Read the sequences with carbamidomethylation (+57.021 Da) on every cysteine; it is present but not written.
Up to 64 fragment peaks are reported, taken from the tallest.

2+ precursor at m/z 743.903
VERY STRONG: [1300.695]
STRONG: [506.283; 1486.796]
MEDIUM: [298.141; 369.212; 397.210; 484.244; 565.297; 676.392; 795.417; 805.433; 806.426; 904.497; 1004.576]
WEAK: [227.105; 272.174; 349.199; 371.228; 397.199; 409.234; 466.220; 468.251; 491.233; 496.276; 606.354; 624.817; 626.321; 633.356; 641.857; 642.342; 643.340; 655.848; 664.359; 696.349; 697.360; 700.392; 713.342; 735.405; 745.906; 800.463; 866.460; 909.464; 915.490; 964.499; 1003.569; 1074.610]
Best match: SVPEAVVEAVPHPR [0.99]
Mods: none | Protein's organism: Akkermansia muciniphila | Measured neutral mass: 1485.791 Da
Labelled peaks: 227.105 internal PE, 272.174 y2, 298.141 internal PEA, 397.210 internal VPEA, 409.234 y3, 484.244 b5, 496.276 internal PEAVV, 506.283 y4, 565.297 b6-H2O, 641.857 y12-H2O(2+), 642.342 y12-NH3(2+), 664.359 b7-H2O, 676.392 y6, 700.392 y13(2+), 735.405 parent-NH3(2+), 805.433 y7, 904.497 y8, 1003.569 y9, 1004.576 y9 iso1, 1074.610 y10, 1300.695 y12

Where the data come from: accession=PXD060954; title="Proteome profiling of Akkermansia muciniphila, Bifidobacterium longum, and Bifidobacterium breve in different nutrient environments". The origin of the sample is Akkermansia muciniphila ATCC BAA-835. Cleaved with trypsin. The mass spectrometer was timsTOF Pro.